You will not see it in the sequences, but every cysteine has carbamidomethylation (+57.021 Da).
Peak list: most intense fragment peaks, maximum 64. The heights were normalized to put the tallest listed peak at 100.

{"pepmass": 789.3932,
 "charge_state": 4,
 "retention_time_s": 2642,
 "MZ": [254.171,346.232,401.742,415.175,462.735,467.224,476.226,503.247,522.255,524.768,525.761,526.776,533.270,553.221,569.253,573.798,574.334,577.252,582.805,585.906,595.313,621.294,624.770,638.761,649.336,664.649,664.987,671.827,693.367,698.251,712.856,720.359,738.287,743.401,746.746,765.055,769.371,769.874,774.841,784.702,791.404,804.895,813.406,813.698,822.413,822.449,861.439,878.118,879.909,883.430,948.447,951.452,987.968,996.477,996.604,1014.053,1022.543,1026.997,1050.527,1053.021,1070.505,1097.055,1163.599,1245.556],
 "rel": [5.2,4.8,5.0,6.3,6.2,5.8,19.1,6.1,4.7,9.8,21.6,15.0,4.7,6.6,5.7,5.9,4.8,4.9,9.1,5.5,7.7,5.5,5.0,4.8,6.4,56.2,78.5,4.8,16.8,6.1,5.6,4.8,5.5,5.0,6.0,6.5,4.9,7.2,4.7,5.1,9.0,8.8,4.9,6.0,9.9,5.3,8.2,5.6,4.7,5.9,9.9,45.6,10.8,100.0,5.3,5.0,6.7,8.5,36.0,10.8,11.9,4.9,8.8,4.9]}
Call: LREFFEEVIPEDINQMVENLNEYRK (90%)
Error: -0.1 ppm; Matched intensity: 64%; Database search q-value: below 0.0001; Precursor neutral mass: 3153.544 Da
Ions assigned:
| m/z | ion |
|---|---|
| 996.477 | y16++ |
| 664.987 | y16+++ M+1 |
| 664.649 | y16+++ |
| 951.452 | b7 |
| 1050.527 | b8 |
| 525.761 | b8++ |
| 476.226 | b7++ |
| 693.367 | b5 |
| 987.968 | y16-NH3++ |
| 1053.021 | y17++ |
| 822.413 | b6 |
| 582.805 | y9++ |
| 1163.599 | b9 |
| 595.313 | y4 |
| 769.874 | y12++ M+1 |
| 573.798 | b9-NH3++ |
| 883.430 | y14++ |
| 467.224 | b7-H2O++ |
| 569.253 | internal PEDIN |
| 822.449 | y6 |
| 769.371 | y12++ |
| 533.270 | y8++ |

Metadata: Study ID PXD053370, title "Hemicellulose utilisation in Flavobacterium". organism=Flavobacterium sp. F52. Recorded for this sample: strain: DSM2064 (UW101); material: whole cells; medium: minimal A medium with xyloglucan. Protease: trypsin. Spectra from Orbitrap Fusion.